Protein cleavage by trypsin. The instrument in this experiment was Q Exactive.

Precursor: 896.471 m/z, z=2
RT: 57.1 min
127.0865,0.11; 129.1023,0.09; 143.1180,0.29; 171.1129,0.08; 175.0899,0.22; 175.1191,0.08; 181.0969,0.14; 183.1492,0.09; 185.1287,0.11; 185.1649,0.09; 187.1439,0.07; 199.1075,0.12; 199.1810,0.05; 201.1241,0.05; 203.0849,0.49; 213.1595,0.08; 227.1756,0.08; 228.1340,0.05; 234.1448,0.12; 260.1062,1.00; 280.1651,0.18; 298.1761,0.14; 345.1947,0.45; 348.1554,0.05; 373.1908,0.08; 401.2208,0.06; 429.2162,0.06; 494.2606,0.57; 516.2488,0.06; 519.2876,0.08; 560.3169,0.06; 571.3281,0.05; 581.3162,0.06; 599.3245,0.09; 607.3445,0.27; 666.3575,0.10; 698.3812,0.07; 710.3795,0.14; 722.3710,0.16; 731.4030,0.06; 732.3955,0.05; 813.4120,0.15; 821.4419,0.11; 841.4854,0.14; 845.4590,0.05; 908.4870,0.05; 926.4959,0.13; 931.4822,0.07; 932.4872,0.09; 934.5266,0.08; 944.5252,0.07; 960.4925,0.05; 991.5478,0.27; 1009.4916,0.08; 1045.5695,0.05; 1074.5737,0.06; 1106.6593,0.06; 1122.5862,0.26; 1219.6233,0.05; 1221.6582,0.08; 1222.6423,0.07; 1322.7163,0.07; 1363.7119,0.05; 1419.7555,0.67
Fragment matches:
234.1448 y2
494.2606 y4
607.3445 y5
722.3710 y6
821.4419 y7
934.5266 y8
991.5478 y9
1122.5862 y10
1221.6582 y11
1419.7555 y13
710.3795 y13++
203.0849 b2
260.1062 b3
373.1908 b4
129.1023 y1-H2O
175.0899 a2
345.1947 a4
143.1180 GI-CO internal
171.1129 GI internal
181.0969 PT-H2O internal
185.1649 LV-CO internal
199.1075 PT internal
201.1241 TV internal
213.1595 LV internal
280.1651 PTV-H2O internal
298.1761 PTV internal
348.1554 PYS internal
401.2208 VMGL internal
429.2162 PTVM internal
599.3245 PTVMGL internal
Possible peptides:
1. AMGIPTVMGLVDLPYSK (0.99)
PTMs: none
Calculated monoisotopic mass: 1790.9311 Da
Intensity explained: 72%
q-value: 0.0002
Precursor neutral mass: 1790.927 Da
Order not fixed by the main ion series: A1-M2, P5-T6, P14-Y15, S16-K17